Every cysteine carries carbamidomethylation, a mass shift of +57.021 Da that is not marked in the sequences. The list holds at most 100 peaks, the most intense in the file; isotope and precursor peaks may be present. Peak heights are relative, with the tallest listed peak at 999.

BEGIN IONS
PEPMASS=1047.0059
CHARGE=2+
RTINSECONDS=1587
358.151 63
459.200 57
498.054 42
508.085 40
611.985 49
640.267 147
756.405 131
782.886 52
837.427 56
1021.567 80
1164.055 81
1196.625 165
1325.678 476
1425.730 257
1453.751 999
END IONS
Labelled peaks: 640.267 y5; 756.405 b7; 1196.625 b11; 1325.678 b12; 1453.751 b13
Interpretation: LVNSREGPPVFEQPEMTY (prob. 60%)
Measured neutral mass: 2091.997 Da

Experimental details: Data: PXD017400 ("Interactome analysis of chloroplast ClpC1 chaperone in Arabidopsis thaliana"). Organism of origin: Arabidopsis thaliana. Conditions of this sample: material: rosette leaf, StrepTactin affinity eluate. Digest: trypsin. Run on Q Exactive.